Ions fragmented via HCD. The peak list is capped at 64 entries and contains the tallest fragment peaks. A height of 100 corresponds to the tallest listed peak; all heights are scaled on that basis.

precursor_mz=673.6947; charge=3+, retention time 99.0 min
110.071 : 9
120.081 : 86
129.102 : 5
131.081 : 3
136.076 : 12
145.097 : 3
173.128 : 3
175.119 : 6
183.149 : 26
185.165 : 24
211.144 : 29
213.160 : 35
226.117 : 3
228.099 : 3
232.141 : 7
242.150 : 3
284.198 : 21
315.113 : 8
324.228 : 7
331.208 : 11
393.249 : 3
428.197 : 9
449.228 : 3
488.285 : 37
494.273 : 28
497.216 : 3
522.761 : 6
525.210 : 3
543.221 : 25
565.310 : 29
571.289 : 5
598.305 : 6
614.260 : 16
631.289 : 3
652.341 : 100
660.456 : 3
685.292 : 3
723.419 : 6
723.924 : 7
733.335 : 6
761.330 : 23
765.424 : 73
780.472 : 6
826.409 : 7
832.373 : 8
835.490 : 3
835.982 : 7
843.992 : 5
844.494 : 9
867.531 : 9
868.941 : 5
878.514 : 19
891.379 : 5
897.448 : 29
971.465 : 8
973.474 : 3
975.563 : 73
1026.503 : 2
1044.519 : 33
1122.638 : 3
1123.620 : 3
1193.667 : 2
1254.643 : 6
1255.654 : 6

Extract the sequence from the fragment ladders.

Precursor neutral mass is 2018.062 Da (m/z 673.6947, charge state 3+).

y ions in order from the C-terminus, measured from water plus a proton (19.018):
y1 175.119: +156.101 = R
y2 232.141: +57.022 = G
y3 331.208: +99.067 = V
y4 494.273: +163.065 = Y
y5 565.310: +71.037 = A
y6 652.341: +87.031 = S
y7 765.424: +113.083 = L/I
y8 878.514: +113.090 = L/I
y9 975.563: +97.049 = P
y10 1122.638: +147.075 = F
y11 1193.667: +71.029 = A
Step from the last y ion to MH+: 825.40 = an open gap

In the b series, reading runs from the N-terminus and begins at a proton (1.007):
b2 213.160: +212.153 = possibly L/I + V
b3 284.198: +71.038 = A
b 598.305: +314.107 = an open gap
b 826.409: +228.104 = possibly D + L/I, or E + V, or M + P, or N + N
b 897.448: +71.039 = A
b 1044.519: +147.071 = F
b 1254.643: +210.124 = possibly L/I + P

Combined: [212.153 Da]A[314.107 Da][228.104 Da]AFPLLSAYVGR. These steps give only the mass of each gap. L = Leu or Ile.

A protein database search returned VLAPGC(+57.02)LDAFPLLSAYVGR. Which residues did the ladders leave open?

- VL: calculated 212.152, observed 212.153
- PGC(+57.02): calculated 314.105, observed 314.107
- LD: calculated 228.111, observed 228.104
The whole peptide comes to 2018.066 Da, against 2018.062 measured.

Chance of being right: 99%
Marked peaks:
652.34  y6
120.08  F immonium
765.42  y7
975.56  y9
488.29  y9 2+
213.16  b2
1044.52  b10
211.14  internal PL
565.31  y5
897.45  b9
494.27  y4
183.15  internal PL-CO
543.22  internal PGC(+57.02)LD
185.17  a2
284.20  b3
878.51  y8
614.26  internal PGC(+57.02)LDA
136.08  Y immonium
331.21  y3
428.20  internal PGC(+57.02)L
315.11  internal PGC(+57.02)
324.23  internal PLL
232.14  y2
826.41  b8
175.12  y1
1255.65  b12 iso1
1254.64  b12
598.31  b6
1122.64  y10
226.12  internal APG
1193.67  y11
1026.50  b10-H2O